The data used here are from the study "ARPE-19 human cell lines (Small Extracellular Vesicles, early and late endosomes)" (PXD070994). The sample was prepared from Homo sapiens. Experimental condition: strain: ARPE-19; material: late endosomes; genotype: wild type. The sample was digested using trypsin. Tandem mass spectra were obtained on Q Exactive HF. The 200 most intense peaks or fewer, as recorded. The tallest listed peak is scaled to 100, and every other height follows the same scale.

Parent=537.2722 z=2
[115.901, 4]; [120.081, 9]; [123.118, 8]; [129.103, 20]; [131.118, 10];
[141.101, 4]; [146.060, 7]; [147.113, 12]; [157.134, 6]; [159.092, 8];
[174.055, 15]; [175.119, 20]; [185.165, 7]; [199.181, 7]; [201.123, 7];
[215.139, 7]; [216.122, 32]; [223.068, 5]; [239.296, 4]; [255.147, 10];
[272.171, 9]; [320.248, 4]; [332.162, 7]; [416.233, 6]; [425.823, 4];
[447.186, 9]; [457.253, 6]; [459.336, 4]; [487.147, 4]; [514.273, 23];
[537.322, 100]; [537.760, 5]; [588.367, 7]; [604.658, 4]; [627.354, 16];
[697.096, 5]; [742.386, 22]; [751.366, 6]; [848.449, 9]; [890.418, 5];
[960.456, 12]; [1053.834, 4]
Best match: IW(diox)DIGGQPR
Estimated probability: 0.70
Alternative assignments: LW(diox)DIGGQPR - 0.20
Mass alone cannot separate the I and L versions.
Measured neutral mass: 1072.530 Da
Fragment assignments for the first candidate: 159.092 imm. W; 175.119 y1+; 255.147 y2-NH3+; 272.171 y2+; 332.162 b2+; 447.186 b3+; 457.253 y4+; 514.273 y5+; 627.354 y6+; 742.386 y7+; 960.456 y8+